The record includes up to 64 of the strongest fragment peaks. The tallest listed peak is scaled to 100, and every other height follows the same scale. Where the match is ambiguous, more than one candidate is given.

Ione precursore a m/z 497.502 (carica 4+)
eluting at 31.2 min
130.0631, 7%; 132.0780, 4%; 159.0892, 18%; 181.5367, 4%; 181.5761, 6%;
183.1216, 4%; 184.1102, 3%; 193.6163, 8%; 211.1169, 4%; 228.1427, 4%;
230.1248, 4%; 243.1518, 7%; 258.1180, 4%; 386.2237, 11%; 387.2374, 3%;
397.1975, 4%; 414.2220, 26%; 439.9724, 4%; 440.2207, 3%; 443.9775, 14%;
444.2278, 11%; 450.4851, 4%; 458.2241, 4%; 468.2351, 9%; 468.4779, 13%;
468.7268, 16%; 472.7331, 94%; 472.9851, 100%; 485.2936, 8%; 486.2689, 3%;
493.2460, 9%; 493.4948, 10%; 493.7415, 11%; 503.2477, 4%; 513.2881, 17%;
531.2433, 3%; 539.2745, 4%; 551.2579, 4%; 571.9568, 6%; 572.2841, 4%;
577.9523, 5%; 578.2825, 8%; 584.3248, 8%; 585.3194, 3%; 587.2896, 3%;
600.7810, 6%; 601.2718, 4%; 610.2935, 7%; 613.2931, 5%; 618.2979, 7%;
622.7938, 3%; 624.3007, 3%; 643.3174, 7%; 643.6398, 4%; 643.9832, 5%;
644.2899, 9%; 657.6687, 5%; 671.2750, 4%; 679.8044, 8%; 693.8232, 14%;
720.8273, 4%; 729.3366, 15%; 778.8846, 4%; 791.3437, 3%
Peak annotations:
503.2477,y4
791.3437,y6
531.2433,y8^2
587.2896,y13^3
228.1427,b2
414.2220,b3
513.2881,b4
584.3248,b5
613.2931,y5-H2O
600.7810,y9-NH3^2
693.8232,y10-NH3^2
729.3366,y11-NH3^2
778.8846,y12-NH3^2
211.1169,b2-NH3
397.1975,b3-NH3
386.2237,a3
485.2936,a4
493.2460,precursor-NH3^4
159.0892,imm W
493.4948,precursor-NH3^4+i
493.7415,precursor-NH3^4+2i
Likeliest peptide: RAWVAWRNRC(cam)QNRDV
Certainty: near certain, 99%
Chemical formula: C84H131N33O22S
Calculated mass: 1985.9867 Da
Explained intensity: 30%
Protein: Lysozyme C (LYZ, P61626)
Protein positions: 125-139
Protein's organism: Homo sapiens
Observed mass: 1985.979 Da

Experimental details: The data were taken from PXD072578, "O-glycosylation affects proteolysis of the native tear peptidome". The sample under study is from Homo sapiens. Endogenous (native) tear fluid peptides were profiled to characterise circulating O-glycopeptides and how O-glycan proximity affects proteolytic cleavage. Tear fluid from two individual donors and one pooled sample was analysed label-free without enzymatic digestion. The sample: material: tear fluid; extract: endogenous peptides (10 kDa filtrate). These are peptides measured without any protease digest. Note that the data were acquired on Orbitrap Eclipse with HCD fragmentation.